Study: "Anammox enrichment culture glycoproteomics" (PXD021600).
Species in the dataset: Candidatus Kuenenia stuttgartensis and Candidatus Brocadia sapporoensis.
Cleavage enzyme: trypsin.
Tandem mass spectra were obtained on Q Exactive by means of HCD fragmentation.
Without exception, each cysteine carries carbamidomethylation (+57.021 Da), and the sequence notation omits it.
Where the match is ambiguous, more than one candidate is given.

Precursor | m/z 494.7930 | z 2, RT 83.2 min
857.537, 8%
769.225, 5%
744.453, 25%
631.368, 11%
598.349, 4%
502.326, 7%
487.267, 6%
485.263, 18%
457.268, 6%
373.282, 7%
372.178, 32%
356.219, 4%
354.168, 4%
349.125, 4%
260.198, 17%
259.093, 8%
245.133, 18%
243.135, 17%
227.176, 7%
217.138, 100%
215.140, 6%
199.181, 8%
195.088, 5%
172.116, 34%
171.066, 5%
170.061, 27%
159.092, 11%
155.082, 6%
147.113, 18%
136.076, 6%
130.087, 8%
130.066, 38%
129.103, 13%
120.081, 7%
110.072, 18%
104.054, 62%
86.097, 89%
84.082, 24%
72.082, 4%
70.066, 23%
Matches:
1. MLLEEILK - 99%
Modifications: none; Molecular formula: C45H81N9O13S; Mass error: +4.0 ppm; Matched intensity: 71%; Bond coverage: 7 of 7; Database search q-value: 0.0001; Residues whose order the peaks leave open: none
Fragment assignments: imm K-NH3 (84.08), imm L/I (86.10), imm M (104.05), y1-H2O (129.10), y1-NH3 (130.09), y1 (147.11), internal LL-CO (199.18), internal LE-CO (215.14), a2 (217.14), internal LL (227.18), internal LE (243.14), b2 (245.13), internal EE (259.09), y2 (260.20), internal LEE-H2O (354.17), internal LLE (356.22), internal LEE (372.18), y3 (373.28), internal LLEE (485.26), y4 (502.33), y5 (631.37), y6 (744.45), y7 (857.54)